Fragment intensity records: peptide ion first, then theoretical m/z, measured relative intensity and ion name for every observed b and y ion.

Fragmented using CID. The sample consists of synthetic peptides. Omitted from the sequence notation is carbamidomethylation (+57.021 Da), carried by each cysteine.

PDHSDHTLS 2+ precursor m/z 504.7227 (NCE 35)
-----
#1 213.087 | 4 [b2]
#2 219.093 | 4 [b4++]
#3 219.134 | 4 [y2]
#4 229.124 | 1 [y4++]
#5 320.182 | 2 [y3]
#6 330.153 | 1 [y6++]
#7 345.136 | 2 [b6++]
#8 350.146 | 3 [b3]
#9 395.659 | 28 [b7++]
#10 398.683 | 20 [y7++]
#11 437.178 | 2 [b4]
#12 452.201 | 100 [b8++]
#13 456.196 | 4 [y8++]
#14 457.241 | 4 [y4]
#15 552.205 | 4 [b5]
#16 572.267 | 2 [y5]
#17 659.299 | 4 [y6]
#18 689.264 | 7 [b6]
#19 790.311 | 8 [b7]
#20 796.358 | 8 [y7]
#21 903.396 | 1 [b8]
#22 911.385 | 1 [y8]
-----

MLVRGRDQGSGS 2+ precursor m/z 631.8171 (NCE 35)
-----
#1 245.132 | 9 [b2]
#2 250.103 | 1 [y3]
#3 307.125 | 1 [y4]
#4 344.200 | 3 [b3]
#5 357.216 | 9 [b6++]
#6 382.170 | 3 [y8++]
#7 414.729 | 100 [b7++]
#8 435.183 | 17 [y5]
#9 460.221 | 3 [y9++]
#10 478.758 | 10 [b8++]
#11 500.301 | 10 [b4]
#12 507.269 | 4 [b9++]
#13 509.755 | 4 [y10++]
#14 550.210 | 2 [y6]
#15 550.785 | 6 [b10++]
#16 557.323 | 6 [b5]
#17 566.297 | 3 [y11++]
#18 579.296 | 20 [b11++]
#19 706.311 | 1 [y7]
#20 713.424 | 5 [b6]
#21 763.333 | 23 [y8]
#22 828.451 | 30 [b7]
#23 919.434 | 1 [y9]
#24 956.509 | 1 [b8]
#25 1013.531 | 1 [b9]
#26 1018.502 | 1 [y10]
#27 1100.563 | 1 [b10]
#28 1131.587 | 1 [y11]
-----

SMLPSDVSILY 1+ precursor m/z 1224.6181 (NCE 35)
-----
#1 408.249 | 1 [y3]
#2 429.217 | 1 [b4]
#3 495.281 | 1 [y4]
#4 516.249 | 1 [b5]
#5 594.350 | 1 [y5]
#6 631.276 | 7 [b6]
#7 709.377 | 1 [y6]
#8 730.344 | 28 [b7]
#9 796.409 | 1 [y7]
#10 817.376 | 15 [b8]
#11 893.461 | 47 [y8]
#12 930.460 | 67 [b9]
#13 1006.546 | 17 [y9]
#14 1043.544 | 100 [b10]
#15 1137.586 | 1 [y10]
-----

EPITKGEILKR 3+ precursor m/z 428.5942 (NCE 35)
-----
#1 152.111 | 1 [y2++]
#2 175.119 | 42 [y1]
#3 208.653 | 43 [y3++]
#4 227.103 | 2 [b2]
#5 265.195 | 87 [y4++]
#6 285.168 | 3 [b5++]
#7 303.214 | 36 [y2]
#8 329.716 | 5 [y5++]
#9 358.227 | 57 [y6++]
#10 378.200 | 6 [b7++]
#11 422.274 | 70 [y7++]
#12 434.742 | 2 [b8++]
#13 441.234 | 7 [b4]
#14 472.798 | 100 [y8++]
#15 529.340 | 70 [y9++]
#16 529.382 | 70 [y4]
#17 569.329 | 4 [b5]
#18 577.866 | 3 [y10++]
#19 626.351 | 2 [b6]
#20 658.425 | 1 [y5]
#21 715.446 | 2 [y6]
#22 755.393 | 1 [b7]
#23 843.541 | 1 [y7]
#24 868.477 | 8 [b8]
#25 981.562 | 2 [b9]
-----

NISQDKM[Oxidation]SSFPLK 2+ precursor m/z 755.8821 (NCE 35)
-----
#1 228.134 | 5 [b2]
#2 260.197 | 1 [y2]
#3 315.166 | 3 [b3]
#4 357.250 | 37 [y3]
#5 413.212 | 1 [y7++]
#6 417.195 | 1 [b7++]
#7 443.225 | 2 [b4]
#8 477.260 | 2 [y8++]
#9 504.227 | 11 [b9++]
#10 504.318 | 11 [y4]
#11 534.773 | 2 [y9++]
#12 558.252 | 11 [b5]
#13 591.350 | 6 [y5]
#14 598.803 | 6 [y10++]
#15 626.287 | 5 [b11++]
#16 642.319 | 100 [y11++]
#17 678.382 | 13 [y6]
#18 682.829 | 2 [b12++]
#19 686.347 | 9 [b6]
#20 698.861 | 10 [y12++]
#21 825.417 | 16 [y7]
#22 833.382 | 4 [b7]
#23 920.414 | 3 [b8]
#24 953.512 | 24 [y8]
#25 1007.446 | 6 [b9]
#26 1068.539 | 19 [y9]
#27 1154.515 | 30 [b10]
#28 1196.598 | 11 [y10]
#29 1251.567 | 1 [b11]
#30 1283.630 | 31 [y11]
#31 1364.651 | 9 [b12]
-----

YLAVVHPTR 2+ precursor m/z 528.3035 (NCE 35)
-----
#1 175.119 | 2 [y1]
#2 255.643 | 4 [y4++]
#3 276.167 | 2 [y2]
#4 277.155 | 27 [b2]
#5 305.177 | 4 [y5++]
#6 342.197 | 18 [b6++]
#7 348.192 | 34 [b3]
#8 354.711 | 15 [y6++]
#9 373.219 | 58 [y3]
#10 390.230 | 83 [y7++]
#11 390.724 | 11 [b7++]
#12 441.248 | 1 [b8++]
#13 446.772 | 44 [y8++]
#14 447.260 | 44 [b4]
#15 510.278 | 100 [y4]
#16 546.329 | 13 [b5]
#17 609.347 | 79 [y5]
#18 683.388 | 33 [b6]
#19 708.415 | 32 [y6]
#20 779.452 | 72 [y7]
#21 780.440 | 14 [b7]
#22 881.488 | 4 [b8]
#23 892.536 | 2 [y8]
-----